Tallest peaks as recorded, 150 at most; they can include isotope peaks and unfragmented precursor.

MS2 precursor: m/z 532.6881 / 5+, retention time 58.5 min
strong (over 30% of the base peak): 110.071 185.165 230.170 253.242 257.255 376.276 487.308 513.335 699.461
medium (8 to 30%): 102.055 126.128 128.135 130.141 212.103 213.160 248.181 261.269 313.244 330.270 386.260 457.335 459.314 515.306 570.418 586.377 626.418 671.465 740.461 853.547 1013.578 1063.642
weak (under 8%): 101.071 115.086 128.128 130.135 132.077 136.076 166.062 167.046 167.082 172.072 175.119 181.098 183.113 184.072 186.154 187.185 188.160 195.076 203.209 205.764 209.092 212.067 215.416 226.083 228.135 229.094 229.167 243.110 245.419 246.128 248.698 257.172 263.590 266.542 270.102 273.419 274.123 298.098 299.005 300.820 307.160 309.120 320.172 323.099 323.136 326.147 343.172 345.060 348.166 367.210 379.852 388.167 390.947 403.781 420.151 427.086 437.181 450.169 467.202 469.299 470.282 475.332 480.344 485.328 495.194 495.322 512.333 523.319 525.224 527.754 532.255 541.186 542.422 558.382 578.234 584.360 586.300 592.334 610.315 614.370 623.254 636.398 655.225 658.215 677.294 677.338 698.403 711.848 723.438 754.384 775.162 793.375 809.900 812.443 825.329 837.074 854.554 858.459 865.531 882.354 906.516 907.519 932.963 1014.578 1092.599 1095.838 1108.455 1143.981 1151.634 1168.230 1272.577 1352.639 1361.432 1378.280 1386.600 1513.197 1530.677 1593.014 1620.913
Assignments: 376.276 y1, 513.335 y2, 257.172 y2++, 626.418 y3, 740.461 y4, 853.547 y5, 1013.578 y6, 754.384 y11++, 213.160 b2, 570.418 b3, 699.461 b4, 495.322 y2-H2O, 723.438 y4-NH3, 809.900 y12-NH3++, 185.165 a2, 542.422 a3, 671.465 a4, 229.094 internal GGN, 243.110 internal QGG, 326.147 internal PNN, 388.167 internal C[+57.0215]IN, 525.224 internal HC[+57.0215]IN, 541.186 internal NEHC[+57.0215], 584.360 internal K[+229.1629]EP, 586.377 internal VK[+229.1629]E, 698.403 internal K[+229.1629]EPN, 101.071 immonium Q, 102.055 immonium E, 110.071 immonium H, 230.170 tag ion, 126.128 tag reporter, 128.128 tag reporter, 128.135 tag reporter, 130.135 tag reporter, 130.141 tag reporter, 854.554 y5 iso1, 1014.578 y6 iso1
Match: LVK[+229.1629]EPNNQGGNEHC[+57.0215]INIHK[+229.1629], secure
Elemental formula: C108[13C]8H189N33[15N]2O34S
Monoisotopic mass: 2658.4066 Da
Precursor mass error: -0.9 ppm
Bond coverage: 10 of 18
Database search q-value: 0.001
Taxon: Mytilus galloprovincialis
Residues whose order the peaks leave open: L1-V2, P5-Q8, G9-H13

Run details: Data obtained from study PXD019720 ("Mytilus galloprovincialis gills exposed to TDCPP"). The sample under study is from Mytilus galloprovincialis. Mediterranean mussels were exposed for 7 and 28 days to seawater (control), an acetone solvent control, or 10 µg/L of the flame retardant TDCPP, and their gill proteomes were compared. Gill protein pools from the six treatments were labelled with TMT 6-plex, with one pool per treatment in each of three multiplexed experiments. Each experiment was split into eight high-pH reversed-phase fractions. Conditions of this sample: run type: fraction series; material: gills; mixed conditions: control, solvent control (acetone) and TDCPP 10 µg/L at 7 and 28 days; extract: high pH reversed-phase peptide fraction; fraction: fraction 8. The proteins were cleaved with trypsin. Mass spectrometer: LTQ Orbitrap Elite.